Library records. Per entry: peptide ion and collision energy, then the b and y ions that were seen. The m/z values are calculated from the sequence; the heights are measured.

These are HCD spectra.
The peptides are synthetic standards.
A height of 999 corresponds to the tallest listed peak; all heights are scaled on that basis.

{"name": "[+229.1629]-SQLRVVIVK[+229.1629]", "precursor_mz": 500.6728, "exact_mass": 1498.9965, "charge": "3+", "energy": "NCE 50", "masses": [317.202, 357.727, 376.276, 407.261, 445.261, 456.795, 475.344, 513.337, 558.345, 588.428, 687.497, 714.446, 786.565, 813.514, 912.583, 1025.667], "heights": [400, 380, 579, 80, 999, 80, 450, 70, 330, 200, 100, 50, 40, 20, 40, 20], "ion": ["b1", "b4^2", "y1", "b5^2", "b2", "b6^2", "y2", "b7^2", "b3", "y3", "y4", "b4", "y5", "b5", "b6", "b7"]}

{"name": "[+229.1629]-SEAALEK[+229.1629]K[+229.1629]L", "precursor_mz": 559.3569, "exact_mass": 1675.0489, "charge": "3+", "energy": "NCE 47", "masses": [317.202, 423.812, 446.245, 488.334, 489.360, 517.282, 544.876, 588.319, 594.355, 615.913, 680.434, 701.403, 830.446, 846.618, 975.660, 1088.744], "heights": [500, 100, 819, 60, 350, 779, 70, 999, 50, 90, 100, 400, 390, 50, 60, 20], "ion": ["b1", "y3^2", "b2", "y4^2", "y2", "b3", "y5^2", "b4", "b7^2", "y7^2", "y8^2", "b5", "b6", "y3", "y4", "y5"]}

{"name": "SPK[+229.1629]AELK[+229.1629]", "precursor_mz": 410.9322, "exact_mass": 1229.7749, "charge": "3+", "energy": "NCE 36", "masses": [185.092, 271.679, 307.197, 371.718, 376.276, 489.360, 523.852, 542.350, 572.379, 613.387, 618.402, 689.440, 742.430], "heights": [280, 500, 40, 40, 999, 859, 270, 110, 50, 40, 260, 200, 30], "ion": ["b2", "b3^2", "b4^2", "b5^2", "y1", "y2", "y5^2", "b3", "y6^2", "b4", "y3", "y4", "b5"]}

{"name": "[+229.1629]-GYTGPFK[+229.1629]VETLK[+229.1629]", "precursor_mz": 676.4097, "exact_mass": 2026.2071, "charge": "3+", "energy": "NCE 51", "masses": [287.192, 376.276, 450.255, 489.360, 551.303, 590.407, 605.355, 608.324, 654.889, 705.377, 719.450, 818.518, 826.477, 852.445, 1209.703], "heights": [999, 659, 699, 220, 509, 230, 100, 659, 20, 100, 190, 150, 30, 230, 20], "ion": ["b1", "y1", "b2", "y2", "b3", "y3", "b7^2", "b4", "b8^2", "b5", "y4", "y5", "b11^2", "b6", "b7"]}

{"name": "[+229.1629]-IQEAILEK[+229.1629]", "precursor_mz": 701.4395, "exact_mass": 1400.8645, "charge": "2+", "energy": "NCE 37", "masses": [343.254, 376.276, 471.313, 505.318, 600.355, 618.402, 671.393, 731.486, 784.477, 802.524, 897.561, 931.566, 1059.625], "heights": [380, 999, 200, 190, 200, 250, 280, 120, 230, 130, 120, 100, 150], "ion": ["b1", "y1", "b2", "y2", "b3", "y3", "b4", "y4", "b5", "y5", "b6", "y6", "y7"]}

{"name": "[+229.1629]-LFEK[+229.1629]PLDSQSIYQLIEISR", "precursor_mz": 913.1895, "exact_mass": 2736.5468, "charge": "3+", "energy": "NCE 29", "masses": [175.119, 262.151, 343.254, 375.235, 488.815, 490.323, 504.278, 537.342, 593.884, 617.362, 619.365, 651.397, 694.913, 730.446, 758.942, 802.458, 858.504, 859.000, 940.532, 976.623, 1004.561, 1021.568, 1060.102, 1061.103, 1117.646, 1124.623, 1134.652, 1182.167, 1198.157, 1221.684, 1238.709, 1282.225, 1301.787, 1349.742, 1436.774, 1551.801, 1664.885, 1761.938], "heights": [80, 50, 140, 110, 220, 50, 80, 20, 90, 70, 110, 999, 80, 90, 170, 230, 120, 230, 140, 40, 230, 230, 120, 140, 60, 40, 90, 80, 180, 140, 20, 70, 30, 40, 430, 60, 10, 130], "ion": ["y1", "y2", "b1", "y3", "b4^2", "b2", "y4", "b5^2", "b6^2", "y5", "b3", "b7^2", "b8^2", "y6", "b9^2", "b10^2", "y7", "b11^2", "b12^2", "b4", "b13^2", "y8", "y16^2", "b14^2", "b15^2", "y17^2", "y9", "b16^2", "y18^2", "y10", "b17^2", "b18^2", "b7", "y11", "y12", "y13", "y14", "y15"]}

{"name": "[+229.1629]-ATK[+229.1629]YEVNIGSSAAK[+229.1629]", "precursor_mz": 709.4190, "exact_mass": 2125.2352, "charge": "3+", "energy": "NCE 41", "masses": [301.207, 376.276, 380.260, 402.255, 447.313, 461.792, 518.350, 526.313, 575.847, 605.382, 632.869, 689.411, 692.414, 717.922, 749.435, 761.438, 804.953, 862.520, 913.525, 922.576, 976.562, 1051.619, 1075.631, 1150.687, 1204.673, 1264.730], "heights": [240, 629, 160, 120, 420, 170, 220, 999, 270, 210, 739, 60, 150, 80, 450, 40, 20, 90, 10, 30, 110, 80, 30, 20, 10, 40], "ion": ["b1", "y1", "b3^2", "b2", "y2", "b4^2", "y3", "b5^2", "b6^2", "y4", "b7^2", "b8^2", "y5", "b9^2", "y6", "b10^2", "b11^2", "y7", "y13^2", "b4", "y8", "b5", "y9", "b6", "y10", "b7"]}

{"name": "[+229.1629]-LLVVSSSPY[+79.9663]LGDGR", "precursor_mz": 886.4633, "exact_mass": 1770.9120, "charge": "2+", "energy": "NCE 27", "masses": [175.119, 232.140, 343.254, 347.167, 404.189, 429.181, 456.338, 517.273, 555.407, 654.475, 715.340, 741.507, 828.539, 857.355, 915.571, 944.387, 1031.419, 1118.451, 1217.520, 1316.588, 1368.738, 1429.672, 1540.786], "heights": [70, 999, 360, 40, 110, 50, 410, 30, 460, 360, 30, 140, 140, 270, 290, 160, 120, 290, 260, 170, 50, 140, 310], "ion": ["y1", "y2", "b1", "y3", "y4", "y7^2", "b2", "y5", "b3", "b4", "y13^2", "b5", "b6", "y7", "b7", "y8", "y9", "y10", "y11", "y12", "b10", "y13", "b12"]}

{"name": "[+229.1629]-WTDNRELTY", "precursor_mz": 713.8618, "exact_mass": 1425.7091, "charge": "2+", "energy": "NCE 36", "masses": [182.081, 283.129, 416.250, 451.738, 516.259, 517.297, 572.801, 623.325, 632.324, 681.357, 746.367, 795.400, 910.427, 1011.474], "heights": [50, 70, 110, 80, 80, 70, 40, 60, 999, 20, 60, 579, 40, 120], "ion": ["y1", "y2", "b1", "b5^2", "b6^2", "b2", "b7^2", "b8^2", "b3", "y5", "b4", "y6", "y7", "y8"]}

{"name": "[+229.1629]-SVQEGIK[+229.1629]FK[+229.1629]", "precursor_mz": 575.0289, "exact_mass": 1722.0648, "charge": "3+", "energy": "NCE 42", "masses": [317.202, 376.276, 416.271, 440.805, 497.347, 523.344, 525.857, 544.329, 590.379, 600.871, 654.408, 673.372, 703.942, 730.393, 843.477, 880.602, 1050.708, 1179.750, 1347.804], "heights": [999, 789, 569, 190, 80, 699, 480, 490, 170, 200, 230, 380, 170, 400, 250, 130, 100, 80, 20], "ion": ["b1", "y1", "b2", "y3^2", "y4^2", "y2", "y5^2", "b3", "y6^2", "b7^2", "y7^2", "b4", "y8^2", "b5", "b6", "y3", "y5", "y6", "b8"]}

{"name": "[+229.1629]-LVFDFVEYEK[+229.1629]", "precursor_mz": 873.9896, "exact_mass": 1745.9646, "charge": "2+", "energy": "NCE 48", "masses": [343.254, 376.276, 442.323, 505.318, 589.391, 668.382, 704.418, 797.424, 851.486, 896.493, 950.555, 1079.597], "heights": [999, 270, 390, 110, 90, 90, 519, 40, 100, 10, 20, 20], "ion": ["b1", "y1", "b2", "y2", "b3", "y3", "b4", "y4", "b5", "y5", "b6", "b7"]}

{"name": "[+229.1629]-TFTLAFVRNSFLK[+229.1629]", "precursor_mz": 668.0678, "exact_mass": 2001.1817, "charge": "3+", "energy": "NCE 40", "masses": [331.218, 376.276, 478.286, 489.360, 497.306, 546.840, 579.334, 583.350, 636.428, 640.372, 655.893, 683.888, 692.418, 712.435, 723.460, 757.422, 762.959, 763.455, 813.964, 836.493, 837.503, 910.524, 993.604, 1009.592, 1239.741, 1310.778, 1513.836], "heights": [387, 775, 224, 489, 41, 41, 449, 102, 245, 61, 82, 41, 530, 61, 306, 61, 143, 999, 82, 224, 428, 469, 61, 143, 41, 61, 41], "ion": ["b1", "y1", "b2", "y2", "y6^2", "y7^2", "b3", "b8^2", "y3", "b9^2", "y9^2", "b10^2", "b4", "y10^2", "y4", "b11^2", "y11^2", "b5", "b12^2", "y12^2", "y5", "b6", "y6", "b7", "y8", "y9", "b11"]}

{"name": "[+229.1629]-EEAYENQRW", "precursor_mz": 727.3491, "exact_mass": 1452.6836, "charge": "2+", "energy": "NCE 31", "masses": [205.097, 359.213, 361.198, 488.255, 489.257, 559.292, 603.300, 625.304, 722.356, 732.342, 851.398, 895.406, 965.441, 966.443, 1093.500, 1095.485], "heights": [110, 350, 70, 539, 160, 490, 490, 799, 799, 110, 999, 230, 470, 729, 310, 559], "ion": ["y1", "b1", "y2", "b2", "y3", "b3", "y4", "b8^2", "b4", "y5", "b5", "y6", "b6", "y7", "b7", "y8"]}

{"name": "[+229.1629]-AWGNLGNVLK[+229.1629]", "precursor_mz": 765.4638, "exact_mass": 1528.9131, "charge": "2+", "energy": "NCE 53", "masses": [301.207, 376.276, 487.287, 489.360, 544.308, 588.428, 658.351, 702.471, 759.493, 771.435, 828.457, 942.500], "heights": [999, 320, 200, 140, 200, 30, 290, 20, 10, 40, 50, 60], "ion": ["b1", "y1", "b2", "y2", "b3", "y3", "b4", "y4", "y5", "b5", "b6", "b7"]}